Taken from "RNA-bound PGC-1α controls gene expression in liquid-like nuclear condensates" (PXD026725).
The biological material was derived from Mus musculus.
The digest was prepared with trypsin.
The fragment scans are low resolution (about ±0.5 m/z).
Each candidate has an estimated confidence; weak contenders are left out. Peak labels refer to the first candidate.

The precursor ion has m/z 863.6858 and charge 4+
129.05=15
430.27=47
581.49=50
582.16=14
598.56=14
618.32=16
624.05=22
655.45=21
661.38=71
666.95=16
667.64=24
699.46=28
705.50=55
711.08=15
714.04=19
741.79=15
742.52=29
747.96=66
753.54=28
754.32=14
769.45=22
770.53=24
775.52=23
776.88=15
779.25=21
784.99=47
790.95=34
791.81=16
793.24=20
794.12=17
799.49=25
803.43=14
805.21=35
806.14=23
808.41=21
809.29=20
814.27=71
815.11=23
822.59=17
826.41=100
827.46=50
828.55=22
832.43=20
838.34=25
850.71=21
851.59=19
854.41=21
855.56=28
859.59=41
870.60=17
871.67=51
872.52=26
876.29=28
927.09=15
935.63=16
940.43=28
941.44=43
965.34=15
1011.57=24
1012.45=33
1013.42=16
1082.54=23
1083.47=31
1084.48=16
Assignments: 430.27 is y4 | 769.45 is y7 | 826.41 is y8 | 941.44 is y9 | 1012.45 is y10 | 1083.47 is y11 | 714.04 is b14 2+ | 871.67 is b17 2+ | 581.49 is b17 3+ | 935.63 is b18 2+ | 747.96 is b21 3+ | 808.41 is y8-H2O | 618.32 is b6-NH3 | 129.05 is a1 | 814.27 is b16 2+ or b23 3+ | 827.46 is y8 13C | 1084.48 is y11 13C
Sequence: RGPARPRPAPAIGEAEDKENQQAAN(deam)GPNQPSAR (85%); RGPARPRPAPAIGEAEDKEN(deam)QQAANGPNQPSAR (5%)
The fragments leave the site open.
Elemental formula: C142H231N51O50
Monoisotopic mass: 3450.7101 Da
Precursor error: +1.2 ppm
Explained intensity: 37%
Taxon: Mus musculus
Residues the ladder does not order: R1-E14, A15-D17, E19-Q21, P27-Q29, P30-R33